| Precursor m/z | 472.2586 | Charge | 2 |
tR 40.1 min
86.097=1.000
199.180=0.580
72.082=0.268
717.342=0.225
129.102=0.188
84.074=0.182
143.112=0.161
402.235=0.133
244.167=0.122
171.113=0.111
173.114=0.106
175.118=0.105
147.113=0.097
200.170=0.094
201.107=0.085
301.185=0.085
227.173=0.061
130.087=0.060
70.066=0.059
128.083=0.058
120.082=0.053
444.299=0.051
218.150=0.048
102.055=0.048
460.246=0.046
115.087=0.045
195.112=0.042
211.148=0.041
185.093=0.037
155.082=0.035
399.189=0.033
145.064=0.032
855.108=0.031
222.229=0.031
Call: LIGEETGPK - 99%
Modified residues: none; Calculated mass: 942.5022 Da; Backbone bonds with an ion: 5 of 8; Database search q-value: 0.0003; Source protein: S-ribosylhomocysteine lyase (luxS, Q04MC2); Organism: Streptococcus pneumoniae; Stretches of unproven order: G3-E5
Annotated peaks: 70.066 imm(P), 86.097 imm(L/I), 102.055 imm(E), 129.102 y1-H2O, 130.087 y1-NH3, 147.113 y1, 155.082 int. GP, 171.113 int. IG, 199.180 a2, 227.173 b2, 244.167 y2, 301.185 y3, 402.235 y4, 717.342 y7

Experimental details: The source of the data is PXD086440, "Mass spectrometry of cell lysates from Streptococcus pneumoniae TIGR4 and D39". Species in the dataset: Streptococcus pneumoniae TIGR4 and Streptococcus pneumoniae D39. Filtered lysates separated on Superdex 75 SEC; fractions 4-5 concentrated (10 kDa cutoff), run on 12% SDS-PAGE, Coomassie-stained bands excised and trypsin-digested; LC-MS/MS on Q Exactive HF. Recorded for this sample: strain: TIGR4; genotype: wild type; material: cell lysate; extract: size-exclusion fractions 4-5, >10 kDa, SDS-PAGE band. Protease: trypsin. Instrument for these spectra: Q Exactive HF.